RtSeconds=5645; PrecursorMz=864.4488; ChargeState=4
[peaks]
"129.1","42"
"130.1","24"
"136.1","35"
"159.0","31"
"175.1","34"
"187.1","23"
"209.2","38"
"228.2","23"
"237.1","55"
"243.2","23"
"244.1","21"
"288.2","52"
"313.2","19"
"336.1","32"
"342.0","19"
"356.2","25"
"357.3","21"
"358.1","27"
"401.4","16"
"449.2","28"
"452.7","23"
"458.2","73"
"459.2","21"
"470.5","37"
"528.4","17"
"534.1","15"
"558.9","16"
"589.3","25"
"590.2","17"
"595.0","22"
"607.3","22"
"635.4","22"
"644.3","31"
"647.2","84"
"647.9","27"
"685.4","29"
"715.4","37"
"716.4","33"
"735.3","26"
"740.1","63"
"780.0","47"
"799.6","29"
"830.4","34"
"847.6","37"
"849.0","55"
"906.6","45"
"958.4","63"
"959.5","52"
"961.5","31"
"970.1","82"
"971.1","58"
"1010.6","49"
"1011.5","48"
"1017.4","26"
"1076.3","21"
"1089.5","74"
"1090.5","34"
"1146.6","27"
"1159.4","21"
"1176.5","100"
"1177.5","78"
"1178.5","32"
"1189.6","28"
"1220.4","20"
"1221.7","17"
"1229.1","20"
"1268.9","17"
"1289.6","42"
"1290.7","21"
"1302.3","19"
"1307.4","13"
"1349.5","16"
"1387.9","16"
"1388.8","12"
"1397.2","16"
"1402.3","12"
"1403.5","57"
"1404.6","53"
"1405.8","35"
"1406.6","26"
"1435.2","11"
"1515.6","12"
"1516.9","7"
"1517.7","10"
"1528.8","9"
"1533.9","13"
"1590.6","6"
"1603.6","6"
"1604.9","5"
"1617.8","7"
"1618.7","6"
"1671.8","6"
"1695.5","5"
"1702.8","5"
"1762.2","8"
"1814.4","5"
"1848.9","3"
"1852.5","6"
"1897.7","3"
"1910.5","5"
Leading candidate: HVVLGTQQFKPNEFANQINLSMENAWGILR (prob. 0.99)
Molecular formula: C155H240N44O44S | Theoretical neutral mass: 3453.7616 Da | Mass error: +1.3 ppm | Explained intensity: 50% | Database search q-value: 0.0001 | Observed mass: 3453.766 Da | Order not fixed by the main ion series: H1-V2, G5-T6, Q8-F9, K10-E13, F14-A15, N16-Q17, E23-N24, G27-I28
Marked peaks: 159.0 (imm. W), 175.1 (y(1)), 209.2 (a(2)), 237.1 (b(2)), 288.2 (y(2)), 336.1 (b(3)), 449.2 (b(4)), 458.2 (y(4)), 459.2 (y(4) isotope), 589.3 (b(6)-H2O), 607.3 (b(6)), 644.3 (y(5)), 647.2 (b(17)+++), 715.4 (y(6)), 735.3 (b(7)), 740.1 (b(13)++), 849.0 (b(15)++), 958.4 (y(8)), 970.1 (b(17)++), 1010.6 (b(9)), 1017.4 (b(18)-H2O++), 1089.5 (y(9)), 1090.5 (y(9) isotope), 1159.4 (y(20)++ or y(10)-NH3), 1176.5 (y(10)), 1177.5 (y(10) isotope), 1289.6 (y(11)), 1290.7 (y(11) isotope), 1397.2 (b(25)-H2O++), 1403.5 (y(12)), 1404.6 (y(12) isotope)

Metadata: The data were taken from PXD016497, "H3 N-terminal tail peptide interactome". The sample is from Xenopus laevis. The sample: material: egg extract; extract: biotinylated H3.3 N-terminal tail peptide pull-down, streptavidin beads. Proteins were cut into peptides with trypsin. The measurements used Orbitrap Fusion as the mass spectrometer and HCD for fragmentation. Fragment tolerance: 0.5 m/z.